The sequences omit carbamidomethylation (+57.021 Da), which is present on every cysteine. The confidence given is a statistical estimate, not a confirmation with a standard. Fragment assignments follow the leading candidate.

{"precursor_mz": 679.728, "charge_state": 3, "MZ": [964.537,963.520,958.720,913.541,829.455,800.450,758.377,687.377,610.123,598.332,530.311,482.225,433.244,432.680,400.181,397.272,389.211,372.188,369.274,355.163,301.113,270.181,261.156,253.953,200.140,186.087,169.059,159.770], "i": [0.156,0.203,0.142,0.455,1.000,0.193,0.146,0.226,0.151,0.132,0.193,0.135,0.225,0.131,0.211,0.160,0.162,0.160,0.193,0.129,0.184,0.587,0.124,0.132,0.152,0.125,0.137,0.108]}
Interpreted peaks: 261.156: y2 +NK; 389.211: y3 +Q; 687.377: y6 +NAL; 800.450: y7 +L; 913.541: y8 +L; 186.087: b2 +AN; 301.113: b3 +D; 400.181: b4 +V; 372.188: y3-NH3; 169.059: b2-NH3; 482.225: b5-NH3
Proposed peptides: {"ANDVVVLTAQILLNALQNK": "fairly high"}
PTMs: none | Molecular formula: C90H157N25O28 | Calculated mass: 2036.1630 Da | Intensity explained: 35% | Precursor neutral mass: 2036.162 Da | Order taken from the database: A1-N2, V5-I11, N14-L16, N18-K19

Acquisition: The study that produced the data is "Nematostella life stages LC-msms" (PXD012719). Material from Nematostella vectensis was analysed. The sample was digested using trypsin. Acquisition was done on Q Exactive. Fragments with a clear isotope pattern were recalculated as singly charged ions.